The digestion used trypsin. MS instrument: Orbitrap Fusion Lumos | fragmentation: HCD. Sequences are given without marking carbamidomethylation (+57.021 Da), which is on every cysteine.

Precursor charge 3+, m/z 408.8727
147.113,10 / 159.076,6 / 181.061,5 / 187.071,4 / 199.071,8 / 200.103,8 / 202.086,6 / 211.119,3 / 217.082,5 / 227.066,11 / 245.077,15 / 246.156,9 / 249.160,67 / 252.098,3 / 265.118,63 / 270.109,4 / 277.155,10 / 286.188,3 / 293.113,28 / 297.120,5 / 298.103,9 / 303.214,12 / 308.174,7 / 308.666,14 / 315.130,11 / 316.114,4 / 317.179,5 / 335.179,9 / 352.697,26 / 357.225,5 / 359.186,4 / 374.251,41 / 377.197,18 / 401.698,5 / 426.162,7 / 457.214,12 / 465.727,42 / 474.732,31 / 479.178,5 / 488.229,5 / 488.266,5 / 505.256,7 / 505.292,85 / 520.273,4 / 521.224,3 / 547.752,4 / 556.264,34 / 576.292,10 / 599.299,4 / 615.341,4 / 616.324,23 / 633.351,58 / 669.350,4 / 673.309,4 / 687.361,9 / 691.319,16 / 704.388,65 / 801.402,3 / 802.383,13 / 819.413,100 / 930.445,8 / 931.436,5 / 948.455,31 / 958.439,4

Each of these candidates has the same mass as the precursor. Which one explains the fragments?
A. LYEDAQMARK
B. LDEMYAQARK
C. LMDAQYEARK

A fits best. How many b and y ions does each candidate match? 14 for A, 4 for B and 4 for C.

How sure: 99%
Peak assignments: {"y7": 819.413, "y4": 505.292, "a2": 249.160, "y6": 704.388, "internal-YE-28": 265.118, "y5": 633.351, "y8-18^2": 465.727, "y3": 374.251, "y9^2": 556.264, "y8^2": 474.732, "y8": 948.455, "internal-YE": 293.113, "y6^2": 352.697, "y5-17": 616.324, "internal-ED": 245.077, "y5-17^2": 308.666, "y7-17": 802.383, "y2": 303.214, "internal-ED-18": 227.066, "internal-DAQ": 315.130, "b2": 277.155, "y1": 147.113, "y6-17": 687.361, "internal-EDA-18": 298.103, "internal-AQ": 200.103, "y8-18": 930.445, "internal-DA-28": 159.076, "internal-ED-28": 217.082, "y4-17": 488.266, "y7-17^2": 401.698, "y8-17": 931.436, "y5^2": 317.179, "y3-17": 357.225, "internal-YEDA": 479.178, "internal-MAR": 359.186, "internal-EDA": 316.114, "y9-17^2": 547.752, "internal-DA": 187.071, "y7-18": 801.402, "b4": 521.224, "y2-17": 286.188}